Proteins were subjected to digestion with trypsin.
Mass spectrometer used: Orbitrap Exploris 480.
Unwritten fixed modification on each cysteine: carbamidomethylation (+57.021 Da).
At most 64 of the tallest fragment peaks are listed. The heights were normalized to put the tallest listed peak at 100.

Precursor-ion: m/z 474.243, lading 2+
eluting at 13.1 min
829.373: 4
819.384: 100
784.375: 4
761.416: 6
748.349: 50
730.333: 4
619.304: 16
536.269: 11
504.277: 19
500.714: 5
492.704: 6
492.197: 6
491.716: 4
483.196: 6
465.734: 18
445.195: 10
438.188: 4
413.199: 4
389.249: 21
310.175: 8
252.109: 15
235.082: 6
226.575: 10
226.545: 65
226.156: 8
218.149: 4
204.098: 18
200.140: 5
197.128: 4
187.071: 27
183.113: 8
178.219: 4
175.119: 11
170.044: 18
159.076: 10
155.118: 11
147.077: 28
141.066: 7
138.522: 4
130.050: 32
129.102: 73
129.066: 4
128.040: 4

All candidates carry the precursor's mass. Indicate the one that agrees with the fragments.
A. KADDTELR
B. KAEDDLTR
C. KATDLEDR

Choose B, KAEDDLTR.

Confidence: 99%
Fragment ions: y1 at 175.12; b2-NH3 at 183.11; b2 at 200.14; y3 at 389.25; internal DDLT at 445.20; parent-NH3 2+ at 465.73; y4 at 504.28; y5 at 619.30; y6-H2O at 730.33; y6 at 748.35; y7 at 819.38